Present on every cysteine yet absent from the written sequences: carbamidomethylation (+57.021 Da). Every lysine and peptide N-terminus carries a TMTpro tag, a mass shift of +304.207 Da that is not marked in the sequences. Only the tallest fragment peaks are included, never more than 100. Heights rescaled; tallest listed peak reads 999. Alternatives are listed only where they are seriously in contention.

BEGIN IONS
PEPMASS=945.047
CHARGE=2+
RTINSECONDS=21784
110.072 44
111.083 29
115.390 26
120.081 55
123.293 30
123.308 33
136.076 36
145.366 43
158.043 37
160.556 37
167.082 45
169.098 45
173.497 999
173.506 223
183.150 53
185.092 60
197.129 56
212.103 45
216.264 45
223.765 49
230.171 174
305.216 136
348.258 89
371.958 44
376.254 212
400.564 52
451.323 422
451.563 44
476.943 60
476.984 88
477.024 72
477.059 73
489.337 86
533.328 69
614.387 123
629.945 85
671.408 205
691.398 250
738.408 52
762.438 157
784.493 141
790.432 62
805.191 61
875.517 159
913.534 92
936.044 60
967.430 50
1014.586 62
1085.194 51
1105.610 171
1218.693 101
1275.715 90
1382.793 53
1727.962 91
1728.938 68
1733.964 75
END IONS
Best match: ALSDALTELGYK
How sure: 0.99
Could also be: n/a
PTMs: only the fixed ones; Elemental formula: C73[13C]14H143N15[15N]4O26; Matched intensity: 44%; Backbone bonds with an ion: 10 of 11; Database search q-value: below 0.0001; From protein: Serine hydroxymethyltransferase, cytosolic (Shmt1, P50431); Position in protein: 331-342; Taxon: Mus musculus
Peak identities: 451.32 (y1+), 614.39 (y2+), 671.41 (y3+), 784.49 (y4+), 913.53 (y5+), 1014.59 (y6+), 376.25 (b1+), 489.34 (b2+), 691.40 (b4+), 762.44 (b5+), 875.52 (b6+), 1105.61 (b8+), 1218.69 (b9+), 1275.72 (b10+), 348.26 (a1+), 936.04 (precursor-H2O++), 136.08 (immonium Y), 305.22 (tag ion)

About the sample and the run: The analysed material came from Mus musculus. Peptides were generated by digestion with trypsin. The fragmentation method was HCD, and the measurements were made on Orbitrap Fusion.